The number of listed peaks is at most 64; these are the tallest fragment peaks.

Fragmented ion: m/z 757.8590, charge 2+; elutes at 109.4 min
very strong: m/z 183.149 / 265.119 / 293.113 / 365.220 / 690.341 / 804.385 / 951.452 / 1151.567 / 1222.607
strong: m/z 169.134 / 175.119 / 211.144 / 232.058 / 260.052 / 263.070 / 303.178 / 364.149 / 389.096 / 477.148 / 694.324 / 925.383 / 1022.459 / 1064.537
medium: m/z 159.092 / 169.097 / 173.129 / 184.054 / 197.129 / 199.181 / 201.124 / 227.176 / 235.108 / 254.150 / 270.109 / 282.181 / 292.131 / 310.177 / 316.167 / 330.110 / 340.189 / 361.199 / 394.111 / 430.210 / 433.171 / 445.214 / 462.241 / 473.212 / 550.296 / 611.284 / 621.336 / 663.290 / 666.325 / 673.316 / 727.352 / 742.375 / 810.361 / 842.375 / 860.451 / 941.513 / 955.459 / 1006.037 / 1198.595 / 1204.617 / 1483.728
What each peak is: 159.092 is imm W, 173.129 is int(SL-CO), 175.119 is y1, 201.124 is int(SL), 265.119 is a2, 293.113 is b2, 361.199 is y2, 364.149 is b3, 433.171 is b4-H2O, 673.316 is y5-NH3, 690.341 is y5, 804.385 is y6, 951.452 is y7, 1064.537 is y8, 1151.567 is y9, 1222.607 is y10
Candidate: YEASLFNPMTWR (near certain, 99%)
Elemental formula: C70H99N17O19S; Calculated monoisotopic mass: 1513.7024 Da; Precursor error: +0.7 ppm; Cleavages seen: 8 of 11; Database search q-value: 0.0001; Observed mass: 1513.703 Da; Order taken from the database: Y1-E2, P8-T10

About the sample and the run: Material from Bombyx mori was analysed. Conditions of this sample: material: whole animal; time: egg, freshly laid (white); stage: egg. The sample was digested using trypsin. Which instrument and fragmentation? Orbitrap Exploris 480 and HCD.